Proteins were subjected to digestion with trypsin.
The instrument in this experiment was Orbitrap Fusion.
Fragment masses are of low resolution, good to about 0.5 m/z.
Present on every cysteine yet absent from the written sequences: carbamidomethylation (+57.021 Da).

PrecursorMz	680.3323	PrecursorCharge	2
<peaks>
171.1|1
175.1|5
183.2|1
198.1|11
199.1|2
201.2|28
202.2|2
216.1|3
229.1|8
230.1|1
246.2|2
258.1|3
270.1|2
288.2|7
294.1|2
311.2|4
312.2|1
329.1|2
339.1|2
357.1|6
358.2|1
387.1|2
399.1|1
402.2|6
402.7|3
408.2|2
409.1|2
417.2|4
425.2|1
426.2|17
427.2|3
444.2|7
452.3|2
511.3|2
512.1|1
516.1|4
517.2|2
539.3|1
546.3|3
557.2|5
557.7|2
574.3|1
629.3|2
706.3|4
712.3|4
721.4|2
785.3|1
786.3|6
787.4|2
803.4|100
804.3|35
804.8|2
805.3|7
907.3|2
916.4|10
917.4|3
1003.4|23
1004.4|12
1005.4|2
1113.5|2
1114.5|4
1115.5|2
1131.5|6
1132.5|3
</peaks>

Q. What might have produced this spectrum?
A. DIQSLPCEELR
Chance of being right: 0.99
Alternative assignments: none

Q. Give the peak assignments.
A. 175.1 -> y1 | 201.2 -> a2 | 229.1 -> b2 | 288.2 -> y2 | 339.1 -> b3-18 | 357.1 -> b3 | 358.2 -> b3 isotope | 402.2 -> y6^2 | 417.2 -> y3 | 426.2 -> b4-18 | 444.2 -> b4 | 539.3 -> b5-18 | 546.3 -> y4 | 557.2 -> b5 | 706.3 -> y5 | 803.4 -> y6 | 804.3 -> y6 isotope | 916.4 -> y7 | 917.4 -> y7 isotope | 1003.4 -> y8 | 1004.4 -> y8 isotope | 1114.5 -> y9-17 | 1115.5 -> y9-17 isotope | 1131.5 -> y9 | 1132.5 -> y9 isotope

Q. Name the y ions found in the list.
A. y1, y2, y3, y4, y5, y6, y7, y8 and y9.

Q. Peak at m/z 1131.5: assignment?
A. The ion at m/z 1131.5 is y9, corresponding to the last 9 residues (QSLPCEELR), charge 1+.

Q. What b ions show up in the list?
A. b2, b3, b4 and b5.